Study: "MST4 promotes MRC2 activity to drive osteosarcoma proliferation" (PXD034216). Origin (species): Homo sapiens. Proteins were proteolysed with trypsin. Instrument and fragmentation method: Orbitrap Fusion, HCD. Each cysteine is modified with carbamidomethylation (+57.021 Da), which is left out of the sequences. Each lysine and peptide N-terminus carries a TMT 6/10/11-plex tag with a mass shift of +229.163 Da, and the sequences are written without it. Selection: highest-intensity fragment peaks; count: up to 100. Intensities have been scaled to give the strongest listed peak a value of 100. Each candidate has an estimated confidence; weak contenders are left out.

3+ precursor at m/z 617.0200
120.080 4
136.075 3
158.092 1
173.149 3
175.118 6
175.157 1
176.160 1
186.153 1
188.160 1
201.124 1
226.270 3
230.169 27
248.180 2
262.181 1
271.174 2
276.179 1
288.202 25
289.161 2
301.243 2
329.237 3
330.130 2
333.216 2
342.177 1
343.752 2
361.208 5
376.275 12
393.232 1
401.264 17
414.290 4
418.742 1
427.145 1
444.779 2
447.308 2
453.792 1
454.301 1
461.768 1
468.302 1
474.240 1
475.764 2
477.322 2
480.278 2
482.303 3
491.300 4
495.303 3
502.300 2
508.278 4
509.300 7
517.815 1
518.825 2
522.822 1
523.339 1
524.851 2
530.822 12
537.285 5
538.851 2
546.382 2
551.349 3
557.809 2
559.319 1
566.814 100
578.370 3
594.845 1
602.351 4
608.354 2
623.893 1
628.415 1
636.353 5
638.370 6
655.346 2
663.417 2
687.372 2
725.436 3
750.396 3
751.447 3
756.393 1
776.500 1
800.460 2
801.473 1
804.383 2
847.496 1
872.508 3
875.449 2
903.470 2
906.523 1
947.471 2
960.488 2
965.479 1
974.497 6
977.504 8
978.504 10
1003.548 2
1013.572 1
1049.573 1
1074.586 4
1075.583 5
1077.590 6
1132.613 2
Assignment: ALHLGN[+0.9840]NVLQSLPSR
Confidence: favoured, 65%
Alternatives: another sequence or form (outside chance, 35%)
Peak labels: y(1)+ at 175.12 | y(5)+ at 559.32 | y(6)+ at 687.37 | y(7)+ at 800.46 | y(9)+ at 1013.57 | b(2)+ at 414.29 | b(3)+ at 551.35 | b(3)++ at 276.18 | b(6)++ at 418.74 | b(7)++ at 475.76 | y(1)-NH3+ at 158.09 | y(3)-NH3+ at 342.18 | tag ion at 230.17